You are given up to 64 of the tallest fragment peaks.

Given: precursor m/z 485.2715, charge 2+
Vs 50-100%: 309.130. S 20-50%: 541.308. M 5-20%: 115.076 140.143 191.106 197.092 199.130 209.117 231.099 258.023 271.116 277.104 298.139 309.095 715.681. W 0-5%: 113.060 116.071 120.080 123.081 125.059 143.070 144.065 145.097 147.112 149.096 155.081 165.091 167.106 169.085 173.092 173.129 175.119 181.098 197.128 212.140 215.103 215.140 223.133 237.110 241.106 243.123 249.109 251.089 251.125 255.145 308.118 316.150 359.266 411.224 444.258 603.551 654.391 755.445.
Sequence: [Acetyl]-TATLPTAPR, probability 99%
Precursor error: -0.7 ppm
Backbone bonds with an ion: 6 of 8
Species: Synechococcus elongatus
Precursor neutral mass: 968.528 Da
Order not fixed by the main ion series: T6-P8
Fragment matches: 116.071 = a1+, 144.065 = b1+, 175.119 = y1+, 197.092 = b2-H2O+, 215.103 = b2+, 255.145 = y2-NH3+, 298.139 = b3-H2O+, 316.150 = b3+, 411.224 = b4-H2O+, 444.258 = y4+, 541.308 = y5+, 654.391 = y6+, 755.445 = y7+

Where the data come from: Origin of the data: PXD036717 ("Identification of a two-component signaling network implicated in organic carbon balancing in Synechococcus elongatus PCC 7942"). The sample originates from Synechococcus elongatus PCC 7942 = FACHB-805. Experimental condition: strain: PCC 7942; material: cells; genotype: sucrose export strain (CscB-SPS); extract: streptavidin-enriched biotinylated proteins; comparison: ManS-APEX2 bait versus parent strain without fusion. The digesting enzyme was trypsin. The experiment used Q Exactive as its mass spectrometer. Fragments with a clear isotope pattern were recalculated as singly charged ions.